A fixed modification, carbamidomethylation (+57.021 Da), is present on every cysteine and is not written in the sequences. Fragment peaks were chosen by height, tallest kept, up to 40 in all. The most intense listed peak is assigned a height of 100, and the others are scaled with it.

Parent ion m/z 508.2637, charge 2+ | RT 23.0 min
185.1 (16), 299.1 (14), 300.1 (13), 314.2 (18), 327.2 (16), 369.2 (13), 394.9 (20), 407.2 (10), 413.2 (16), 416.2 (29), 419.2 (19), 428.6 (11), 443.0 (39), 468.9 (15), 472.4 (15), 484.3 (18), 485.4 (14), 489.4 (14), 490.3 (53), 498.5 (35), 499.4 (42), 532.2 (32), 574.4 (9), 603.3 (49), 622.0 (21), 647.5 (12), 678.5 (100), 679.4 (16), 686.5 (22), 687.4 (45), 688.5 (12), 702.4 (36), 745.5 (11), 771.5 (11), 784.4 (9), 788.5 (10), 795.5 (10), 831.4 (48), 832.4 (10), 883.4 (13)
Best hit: IAEVAYHVN (99%)
Modified residues: none
Molecular formula: C46H70N12O14
Share of listed intensity explained: 38%
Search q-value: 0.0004
From protein: ATP-dependent protease ATPase subunit ClpY (clpY, P39778)
Taxon: Bacillus subtilis
Precursor neutral mass: 1014.513 Da
Explained peaks: 185.1: b2+ | 314.2: b3+ | 369.2: y3+ | 413.2: b4+ | 416.2: y7++ | 484.3: b5+ | 499.4: precursor-H2O++ | 532.2: y4+ | 603.3: y5+ | 702.4: y6+ | 784.4: b7+ | 831.4: y7+ | 832.4: y7+ iso1 | 883.4: b8+

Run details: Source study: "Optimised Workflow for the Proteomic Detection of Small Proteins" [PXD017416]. Species sampled: Bacillus subtilis subsp. subtilis str. 168. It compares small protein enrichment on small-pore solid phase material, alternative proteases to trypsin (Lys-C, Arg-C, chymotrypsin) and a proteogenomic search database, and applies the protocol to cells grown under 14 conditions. The sample: strain: 168 trp+; material: cells (intracellular proteins); extract: Lys-C digest; method: LTQ Orbitrap Elite, CID. The protein sample was treated with trypsin for digestion. Peptide fragmentation: CID. MS2 resolution: low (0.5 m/z tolerance).